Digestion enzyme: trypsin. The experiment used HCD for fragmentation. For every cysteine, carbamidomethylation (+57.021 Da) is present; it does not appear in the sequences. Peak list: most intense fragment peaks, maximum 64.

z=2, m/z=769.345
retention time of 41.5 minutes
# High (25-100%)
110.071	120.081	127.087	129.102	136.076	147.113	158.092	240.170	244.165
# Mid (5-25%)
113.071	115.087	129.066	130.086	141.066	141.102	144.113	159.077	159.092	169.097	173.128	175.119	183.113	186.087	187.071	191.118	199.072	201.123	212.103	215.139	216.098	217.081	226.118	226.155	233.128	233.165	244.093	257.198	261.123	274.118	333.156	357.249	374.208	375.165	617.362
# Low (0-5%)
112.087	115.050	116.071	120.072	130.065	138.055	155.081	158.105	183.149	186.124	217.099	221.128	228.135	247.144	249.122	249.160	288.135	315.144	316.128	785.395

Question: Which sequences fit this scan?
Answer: NAFDDDENPYLPK [near certain, 99%]

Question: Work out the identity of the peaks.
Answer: [(120.081, "immonium F"), (129.102, "y1-H2O"), (130.086, "y1-NH3"), (136.076, "immonium Y"), (147.113, "y1"), (158.092, "a2"), (186.087, "b2"), (226.155, "y2-H2O"), (244.165, "y2"), (315.144, "b3-H2O"), (316.128, "b3-NH3"), (333.156, "b3"), (357.249, "y3"), (374.208, "internal-PYL"), (375.165, "internal-NPY"), (617.362, "y5")]

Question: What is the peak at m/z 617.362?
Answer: m/z 617.362, ion y5, the last 5 residues (PYLPK), charge 1+.